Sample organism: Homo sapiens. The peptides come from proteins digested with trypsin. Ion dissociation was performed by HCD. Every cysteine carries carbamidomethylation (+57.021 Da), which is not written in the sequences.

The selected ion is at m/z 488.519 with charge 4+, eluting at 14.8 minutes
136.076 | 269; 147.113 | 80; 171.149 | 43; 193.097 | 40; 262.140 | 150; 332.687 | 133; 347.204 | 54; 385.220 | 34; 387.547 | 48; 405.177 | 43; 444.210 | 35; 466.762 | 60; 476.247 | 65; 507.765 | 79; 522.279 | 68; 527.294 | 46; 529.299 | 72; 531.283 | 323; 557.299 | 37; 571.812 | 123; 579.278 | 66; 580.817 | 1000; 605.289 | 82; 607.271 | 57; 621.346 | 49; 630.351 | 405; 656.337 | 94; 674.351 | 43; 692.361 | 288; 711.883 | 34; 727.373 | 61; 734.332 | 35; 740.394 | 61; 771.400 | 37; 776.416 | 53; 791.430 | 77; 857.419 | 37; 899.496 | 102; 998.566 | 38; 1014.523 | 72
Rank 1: LKETGYVVERPSTTKDK (99%)
Modified residues: none; Molecular formula: C85H143N23O29; Calculated monoisotopic mass: 1950.0422 Da; Explained intensity: 72%; Backbone bonds with an ion: 9 of 16; Protein match: Bcl-2-associated transcription factor 1 (BCLAF1, Q9NYF8); Residues: 461-477
Peaks accounted for:
- Y immonium, 136.076
- y1+, 147.113
- y2+, 262.140
- int VER, 385.220
- y10+++, 387.547
- y8++, 466.762
- y9-H2O++, 522.279
- b5+, 529.299
- y9++, 531.283
- y10-H2O++, 571.812
- y10++, 580.817
- y11-H2O++, 621.346
- y11++, 630.351
- b6-H2O+, 674.351
- b6+, 692.361
- y12++, 711.883
- y13++, 740.394
- y7+, 776.416
- b7+, 791.430